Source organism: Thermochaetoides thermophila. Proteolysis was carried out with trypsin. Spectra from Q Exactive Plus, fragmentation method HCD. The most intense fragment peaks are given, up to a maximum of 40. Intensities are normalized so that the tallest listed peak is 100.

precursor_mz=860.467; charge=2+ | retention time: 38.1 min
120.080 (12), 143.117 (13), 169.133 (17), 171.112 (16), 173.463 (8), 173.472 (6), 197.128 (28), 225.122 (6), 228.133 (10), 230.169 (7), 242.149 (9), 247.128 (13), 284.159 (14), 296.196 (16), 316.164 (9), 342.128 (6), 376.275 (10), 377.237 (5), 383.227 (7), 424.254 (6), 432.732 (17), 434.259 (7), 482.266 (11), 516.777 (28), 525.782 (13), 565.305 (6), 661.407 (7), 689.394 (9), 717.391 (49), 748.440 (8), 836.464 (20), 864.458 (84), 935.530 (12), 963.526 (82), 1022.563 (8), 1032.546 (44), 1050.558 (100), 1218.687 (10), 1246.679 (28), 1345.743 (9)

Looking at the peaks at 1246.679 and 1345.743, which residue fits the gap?
Measured gap 99.064 versus residue mass 99.068: a match to valine (V).

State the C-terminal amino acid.
Aspartate [D].

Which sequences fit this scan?
(+229.16)-FGPWFVSPVVAGLD
Certainty: 0.99

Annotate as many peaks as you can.
- y2, 247.128
- b1, 377.237
- b2, 434.259
- b4, 717.391
- b5, 864.458
- b6, 963.526
- b7, 1050.558
- b9, 1246.679
- b10, 1345.743
- b7-H2O, 1032.546
- a4, 689.394
- a5, 836.464
- a6, 935.530
- a7, 1022.563
- a9, 1218.687
- int(VA-CO), 143.117
- int(PV-CO), 169.133
- int(VA), 171.112
- int(PV), 197.128
- int(VAG), 228.133
- int(AGL), 242.149
- int(VSP), 284.159
- int(PVV), 296.196
- int(VSPV), 383.227
- int(PVVAG), 424.254
- imm. F, 120.080
- tag ion, 230.169

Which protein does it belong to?
Proteasome subunit beta (CTHT_0054190, G0SBN3, Chaetomium thermophilum), residues 101 to 114.

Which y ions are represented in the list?
y2.

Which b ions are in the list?
b1, b2, b4, b5, b6, b7, b9 and b10.

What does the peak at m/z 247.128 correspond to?
Assignment for m/z 247.128: y2, i.e. the last 2 residues (LD), charge 1+.